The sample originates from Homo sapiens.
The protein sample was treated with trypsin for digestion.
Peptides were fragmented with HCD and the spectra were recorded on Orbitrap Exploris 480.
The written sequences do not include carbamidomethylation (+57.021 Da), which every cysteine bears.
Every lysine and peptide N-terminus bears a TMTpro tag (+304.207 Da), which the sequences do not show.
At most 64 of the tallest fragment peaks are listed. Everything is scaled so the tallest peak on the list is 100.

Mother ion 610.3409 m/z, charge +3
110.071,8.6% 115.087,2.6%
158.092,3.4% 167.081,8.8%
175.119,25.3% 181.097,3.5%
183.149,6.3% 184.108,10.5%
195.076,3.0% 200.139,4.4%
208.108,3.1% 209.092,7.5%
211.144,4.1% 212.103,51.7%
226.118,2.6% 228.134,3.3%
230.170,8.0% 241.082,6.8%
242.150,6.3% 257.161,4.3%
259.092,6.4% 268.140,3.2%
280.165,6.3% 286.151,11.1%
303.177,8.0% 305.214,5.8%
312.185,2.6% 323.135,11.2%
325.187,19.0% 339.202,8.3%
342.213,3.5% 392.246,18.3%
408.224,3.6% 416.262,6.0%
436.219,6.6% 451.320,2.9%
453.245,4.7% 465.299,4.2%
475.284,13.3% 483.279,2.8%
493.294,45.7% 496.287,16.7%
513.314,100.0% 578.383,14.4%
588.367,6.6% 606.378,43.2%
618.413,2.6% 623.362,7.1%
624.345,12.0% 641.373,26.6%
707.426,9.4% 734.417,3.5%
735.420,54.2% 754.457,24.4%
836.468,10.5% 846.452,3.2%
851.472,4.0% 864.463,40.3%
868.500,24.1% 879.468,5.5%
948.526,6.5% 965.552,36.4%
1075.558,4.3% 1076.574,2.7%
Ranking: {"STLEEPNLQPLQR": 0.99}
Modifications: only the fixed ones; Calculated monoisotopic mass: 1828.0015 Da; Mass error: -0.4 ppm; Matched intensity: 87%; Neutral mass: 1828.001 Da; Residues the ladder does not order: none
Annotation: y1-NH3 158.092 | y1 175.119 | int. PL-CO 183.149 | int. PN-CO 184.108 | int. NL-CO 200.139 | int. PL 211.144 | int. PN 212.103 | int. QP 226.118 | int. NL 228.134 | int. EE-H2O 241.082 | int. LQ 242.150 | y4²⁺ 257.161 | int. EE 259.092 | y2-NH3 286.151 | y2 303.177 | intact tag 305.214 | int. PNL 325.187 | int. LQP 339.202 | b1 392.246 | y3 416.262 | int. PNLQ 453.245 | a2 465.299 | b2-H2O 475.284 | y8²⁺ 483.279 | b2 493.294 | y4-NH3 496.287 | y4 513.314 | a3 578.383 | b3-H2O 588.367 | b3 606.378 | y5-NH3 624.345 | y5 641.373 | a4 707.426 | b4 735.420 | y6 754.457 | a5 836.468 | b5-H2O 846.452 | y7-NH3 851.472 | b5 864.463 | y7 868.500 | y8-NH3 948.526 | y8 965.552 | b7 1075.558 | y9-H2O 1076.574